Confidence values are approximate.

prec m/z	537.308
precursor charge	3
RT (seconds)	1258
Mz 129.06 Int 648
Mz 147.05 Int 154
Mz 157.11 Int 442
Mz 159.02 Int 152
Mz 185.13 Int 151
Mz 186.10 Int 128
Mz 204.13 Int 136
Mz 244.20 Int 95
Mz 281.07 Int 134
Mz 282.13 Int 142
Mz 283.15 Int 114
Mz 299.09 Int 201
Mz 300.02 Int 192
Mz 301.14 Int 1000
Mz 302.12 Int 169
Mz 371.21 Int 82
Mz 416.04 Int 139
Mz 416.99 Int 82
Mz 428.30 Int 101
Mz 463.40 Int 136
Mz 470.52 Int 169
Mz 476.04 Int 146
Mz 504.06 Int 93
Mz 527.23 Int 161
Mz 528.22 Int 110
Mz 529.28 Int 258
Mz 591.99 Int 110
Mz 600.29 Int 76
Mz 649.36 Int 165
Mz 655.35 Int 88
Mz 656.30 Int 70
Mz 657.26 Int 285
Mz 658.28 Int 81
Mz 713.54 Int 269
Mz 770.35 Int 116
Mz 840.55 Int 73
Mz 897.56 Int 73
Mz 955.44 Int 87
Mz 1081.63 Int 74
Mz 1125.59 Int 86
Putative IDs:
#1 ALKDVKGQIGAPMPGK, 99%
PTMs: none
Chemical formula: C71H124N20O20S
Calculated monoisotopic mass: 1608.9021 Da
Backbone bonds with an ion: 12 of 15
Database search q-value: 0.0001
Assigned peaks: 147.05 y1; 204.13 y2; 301.14 y3; 529.28 y5; 600.29 y6; 657.26 y7; 770.35 y8; 955.44 y10; 591.99 y12(2+); 649.36 y13(2+); 713.54 y14(2+); 476.04 y14(3+); 185.13 b2; 428.30 b4; 527.23 b5; 840.55 b8; 281.07 b8(3+); 1081.63 b11; 129.06 y1-H2O; 157.11 a2; 655.35 b6 or b13(2+); 658.28 y7 M+1

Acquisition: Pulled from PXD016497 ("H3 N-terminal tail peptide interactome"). The analysed material came from Xenopus laevis. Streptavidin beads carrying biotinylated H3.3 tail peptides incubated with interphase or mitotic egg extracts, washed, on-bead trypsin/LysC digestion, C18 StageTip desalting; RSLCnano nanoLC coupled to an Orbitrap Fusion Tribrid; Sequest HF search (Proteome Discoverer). The sample: material: egg extract; extract: biotinylated H3.3 N-terminal tail peptide pull-down, streptavidin beads. The protein sample was treated with trypsin for digestion. Fragmented using HCD. The fragment scans are low resolution (about ±0.5 m/z).